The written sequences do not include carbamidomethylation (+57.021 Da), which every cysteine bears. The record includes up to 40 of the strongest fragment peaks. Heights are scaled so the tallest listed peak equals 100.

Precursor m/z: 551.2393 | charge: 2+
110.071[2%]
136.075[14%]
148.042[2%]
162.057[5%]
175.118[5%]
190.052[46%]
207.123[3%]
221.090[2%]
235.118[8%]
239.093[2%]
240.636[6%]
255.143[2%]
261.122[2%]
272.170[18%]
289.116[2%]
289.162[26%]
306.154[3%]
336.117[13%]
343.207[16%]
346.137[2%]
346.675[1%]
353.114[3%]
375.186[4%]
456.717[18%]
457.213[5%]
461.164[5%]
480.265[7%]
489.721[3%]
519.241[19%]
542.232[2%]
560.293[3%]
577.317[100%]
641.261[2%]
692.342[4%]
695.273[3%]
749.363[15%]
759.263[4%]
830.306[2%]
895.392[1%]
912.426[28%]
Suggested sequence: [Acetyl]-M[Oxidation]YGDPHAPR (very high)
Modified residues: acetylation on the N-terminus and oxidation on M1
Calculated monoisotopic mass: 1100.4709 Da
Explained intensity: 95%
Cleavages seen: 8 of 8
Observed mass: 1100.464 Da
Fragment assignments:
m/z 110.071: imm H
m/z 136.075: imm Y
m/z 162.057: a1
m/z 175.118: y1
m/z 190.052: b1
m/z 207.123: int PH-CO
m/z 221.090: int YG
m/z 235.118: int PH
m/z 240.636: y4++
m/z 255.143: y2-NH3
m/z 272.170: y2
m/z 289.116: b2-CH4SO
m/z 289.162: y5++
m/z 306.154: int PHA
m/z 336.117: int YGD
m/z 343.207: y3
m/z 346.137: b3-CH4SO
m/z 346.675: y6++
m/z 353.114: b2
m/z 375.186: y7++
m/z 456.717: y8++
m/z 461.164: b4-CH4SO
m/z 480.265: y4
m/z 519.241: prec-CH4SO++
m/z 542.232: prec-H2O++
m/z 560.293: y5-NH3
m/z 577.317: y5
m/z 692.342: y6
m/z 695.273: b6-CH4SO
m/z 749.363: y7
m/z 830.306: b7
m/z 895.392: y8-NH3
m/z 912.426: y8

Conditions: Source organism: Homo sapiens. The fragments were produced by HCD.